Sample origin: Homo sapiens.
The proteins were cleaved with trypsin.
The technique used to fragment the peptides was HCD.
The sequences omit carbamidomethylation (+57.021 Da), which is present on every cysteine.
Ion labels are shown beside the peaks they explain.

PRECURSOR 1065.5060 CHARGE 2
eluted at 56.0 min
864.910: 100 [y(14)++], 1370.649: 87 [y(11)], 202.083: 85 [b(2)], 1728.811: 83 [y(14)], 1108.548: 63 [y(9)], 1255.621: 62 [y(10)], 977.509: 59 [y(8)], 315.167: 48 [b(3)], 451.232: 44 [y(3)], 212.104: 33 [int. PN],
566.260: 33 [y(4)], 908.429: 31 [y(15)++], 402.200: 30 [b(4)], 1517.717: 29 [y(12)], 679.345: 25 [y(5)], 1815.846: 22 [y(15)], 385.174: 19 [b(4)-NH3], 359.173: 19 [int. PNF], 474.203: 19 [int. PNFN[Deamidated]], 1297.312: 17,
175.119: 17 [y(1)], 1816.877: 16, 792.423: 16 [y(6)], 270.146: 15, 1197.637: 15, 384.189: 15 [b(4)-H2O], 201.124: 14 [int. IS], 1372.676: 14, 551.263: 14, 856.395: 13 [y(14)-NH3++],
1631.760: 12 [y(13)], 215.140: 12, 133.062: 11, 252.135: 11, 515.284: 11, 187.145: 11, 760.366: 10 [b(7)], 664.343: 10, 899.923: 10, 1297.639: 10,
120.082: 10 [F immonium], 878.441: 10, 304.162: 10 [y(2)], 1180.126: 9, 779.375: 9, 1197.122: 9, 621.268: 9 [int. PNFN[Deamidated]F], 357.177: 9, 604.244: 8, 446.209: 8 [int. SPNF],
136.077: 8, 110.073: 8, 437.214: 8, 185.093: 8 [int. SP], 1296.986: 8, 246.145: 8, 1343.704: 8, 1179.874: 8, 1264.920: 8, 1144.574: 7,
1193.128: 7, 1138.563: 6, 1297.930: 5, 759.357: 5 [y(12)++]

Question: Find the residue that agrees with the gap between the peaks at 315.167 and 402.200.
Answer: For a gap of 87.033, the match is serine (S), with residue mass 87.032.

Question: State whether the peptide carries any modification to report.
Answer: Yes, list deamidation on N8.

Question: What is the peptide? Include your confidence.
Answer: SNISPNFN[Deamidated]FMGQLLDFER [high]